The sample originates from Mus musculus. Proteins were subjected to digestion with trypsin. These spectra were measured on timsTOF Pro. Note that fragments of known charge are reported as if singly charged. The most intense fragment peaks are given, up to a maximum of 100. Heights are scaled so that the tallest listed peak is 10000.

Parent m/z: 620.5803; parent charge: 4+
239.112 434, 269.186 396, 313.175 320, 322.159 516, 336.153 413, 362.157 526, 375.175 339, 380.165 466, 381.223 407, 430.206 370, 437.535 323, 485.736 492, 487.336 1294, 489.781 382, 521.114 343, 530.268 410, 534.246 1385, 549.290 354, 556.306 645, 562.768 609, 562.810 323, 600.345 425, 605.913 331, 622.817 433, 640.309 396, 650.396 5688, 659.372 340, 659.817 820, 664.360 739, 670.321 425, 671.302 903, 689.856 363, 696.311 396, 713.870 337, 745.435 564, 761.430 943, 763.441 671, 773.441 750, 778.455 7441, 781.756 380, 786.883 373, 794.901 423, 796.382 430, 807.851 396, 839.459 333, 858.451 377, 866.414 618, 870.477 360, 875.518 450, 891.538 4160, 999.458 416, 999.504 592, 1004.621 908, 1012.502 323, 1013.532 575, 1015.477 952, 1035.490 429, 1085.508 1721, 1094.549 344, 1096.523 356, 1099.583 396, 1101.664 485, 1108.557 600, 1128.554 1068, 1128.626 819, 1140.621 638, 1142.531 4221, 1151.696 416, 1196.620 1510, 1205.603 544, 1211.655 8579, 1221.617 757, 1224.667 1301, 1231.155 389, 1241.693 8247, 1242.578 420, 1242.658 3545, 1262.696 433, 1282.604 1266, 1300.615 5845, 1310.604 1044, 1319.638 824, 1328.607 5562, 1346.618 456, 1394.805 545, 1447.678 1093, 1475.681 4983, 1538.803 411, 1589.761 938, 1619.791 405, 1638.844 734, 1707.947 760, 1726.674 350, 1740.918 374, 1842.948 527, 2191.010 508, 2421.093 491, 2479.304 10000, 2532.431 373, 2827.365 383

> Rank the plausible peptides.
HQNPGHTLEAGWFLLQYALRK (0.99)

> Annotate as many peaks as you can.
  2479.304 precursor
  778.455 y6
  1300.615 a12
  650.396 y5
  1328.607 b12
  1475.681 b13
  1142.531 b11
  891.538 y7
  1085.508 b10
  534.246 b5
  487.336 y4
  1447.678 a13
  1310.604 b12-H2O
  761.430 y6-NH3
  1004.621 y8
  671.302 b6
  1707.947 y14
  562.768 b11-H2O++
  1394.805 y11
  362.157 b3-H2O
  380.165 b3
  239.112 b4++
  794.901 b14++
  1151.696 y9
  336.153 b6++
  530.268 b14+++
  381.223 y6-NH3++

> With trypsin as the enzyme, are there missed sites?
n = 1; after R20.